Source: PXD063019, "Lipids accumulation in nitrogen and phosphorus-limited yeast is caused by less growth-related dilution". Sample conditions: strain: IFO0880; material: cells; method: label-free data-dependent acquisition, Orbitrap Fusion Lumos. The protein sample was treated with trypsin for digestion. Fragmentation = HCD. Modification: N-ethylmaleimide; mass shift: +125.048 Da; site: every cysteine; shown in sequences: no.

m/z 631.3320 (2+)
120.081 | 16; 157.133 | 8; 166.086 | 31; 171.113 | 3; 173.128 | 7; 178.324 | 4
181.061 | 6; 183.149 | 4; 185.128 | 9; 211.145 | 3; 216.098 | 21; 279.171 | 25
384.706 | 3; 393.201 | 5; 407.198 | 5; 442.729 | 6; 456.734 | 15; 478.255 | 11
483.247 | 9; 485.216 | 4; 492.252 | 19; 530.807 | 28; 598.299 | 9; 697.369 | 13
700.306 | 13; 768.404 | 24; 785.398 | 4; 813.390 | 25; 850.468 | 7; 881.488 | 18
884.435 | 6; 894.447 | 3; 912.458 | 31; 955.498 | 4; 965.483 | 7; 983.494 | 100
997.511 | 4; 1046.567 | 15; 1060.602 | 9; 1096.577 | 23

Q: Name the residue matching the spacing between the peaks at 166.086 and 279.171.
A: Gap: 113.085 | Match: leucine or isoleucine (L/I) | Residue mass: 113.084

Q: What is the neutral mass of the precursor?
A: 1260.649 Da = 2 × (m/z − 1.00728).

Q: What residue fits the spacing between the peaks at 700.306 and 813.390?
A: Measured gap 113.084 versus residue mass 113.084: a match to leucine or isoleucine (L/I).

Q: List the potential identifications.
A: SQPSHYIVALF 0.99

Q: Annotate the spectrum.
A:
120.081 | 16 [immonium F]; 157.133 | 8 [internal-AL-CO]; 166.086 | 31 [y(1)]; 171.113 | 3 [internal-VA]; 173.128 | 7 [?]; 178.324 | 4 [?]
181.061 | 6 [?]; 183.149 | 4 [?]; 185.128 | 9 [internal-AL]; 211.145 | 3 [?]; 216.098 | 21 [b(2)]; 279.171 | 25 [y(2)]
384.706 | 3 [?]; 393.201 | 5 [?]; 407.198 | 5 [b(7) 2+]; 442.729 | 6 [?]; 456.734 | 15 [b(8) 2+]; 478.255 | 11 [?]
483.247 | 9 [b(9)-H2O 2+]; 485.216 | 4 [internal-PSHY]; 492.252 | 19 [b(9) 2+]; 530.807 | 28 [?]; 598.299 | 9 [internal-PSHYI]; 697.369 | 13 [internal-PSHYIV]
700.306 | 13 [b(6)]; 768.404 | 24 [?]; 785.398 | 4 [a(7)]; 813.390 | 25 [b(7)]; 850.468 | 7 [?]; 881.488 | 18 [?]
884.435 | 6 [?]; 894.447 | 3 [b(8)-H2O]; 912.458 | 31 [b(8)]; 955.498 | 4 [a(9)]; 965.483 | 7 [b(9)-H2O]; 983.494 | 100 [b(9)]
997.511 | 4 [?]; 1046.567 | 15 [y(9)]; 1060.602 | 9 [?]; 1096.577 | 23 [b(10)]

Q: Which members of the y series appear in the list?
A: y1, y2 and y9.

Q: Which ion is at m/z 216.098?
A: The signal at m/z 216.098 is annotated b(2): the first 2 residues (SQ), charge 1+.